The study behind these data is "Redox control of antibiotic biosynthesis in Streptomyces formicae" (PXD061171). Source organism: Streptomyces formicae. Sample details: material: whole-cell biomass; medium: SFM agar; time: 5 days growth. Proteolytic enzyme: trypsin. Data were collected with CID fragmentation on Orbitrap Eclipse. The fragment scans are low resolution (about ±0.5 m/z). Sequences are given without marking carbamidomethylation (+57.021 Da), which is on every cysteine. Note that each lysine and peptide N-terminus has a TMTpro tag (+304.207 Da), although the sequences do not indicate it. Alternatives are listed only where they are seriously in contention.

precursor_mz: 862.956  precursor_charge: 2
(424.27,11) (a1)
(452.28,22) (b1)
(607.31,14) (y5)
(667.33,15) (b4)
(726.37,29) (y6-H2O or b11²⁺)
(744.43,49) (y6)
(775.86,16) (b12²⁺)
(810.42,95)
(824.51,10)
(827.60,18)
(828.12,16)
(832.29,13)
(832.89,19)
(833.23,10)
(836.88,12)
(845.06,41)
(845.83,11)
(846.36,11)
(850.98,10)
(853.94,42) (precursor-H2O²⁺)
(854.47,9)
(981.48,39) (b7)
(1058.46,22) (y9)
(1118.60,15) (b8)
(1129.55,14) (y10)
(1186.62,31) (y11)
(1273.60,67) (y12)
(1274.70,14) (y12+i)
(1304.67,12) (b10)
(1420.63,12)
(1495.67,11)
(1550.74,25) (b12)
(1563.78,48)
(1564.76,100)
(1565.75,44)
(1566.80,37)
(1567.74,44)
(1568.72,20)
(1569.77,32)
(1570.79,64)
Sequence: FSGAGQEHSVFVR, 99%
Mods: only the fixed ones
Intensity explained: 39%
Protein match: Cupin type-2 domain-containing protein (KY5_0703, A0A291Q1W4)
Position in protein: 183-195
Taxon: Streptomyces formicae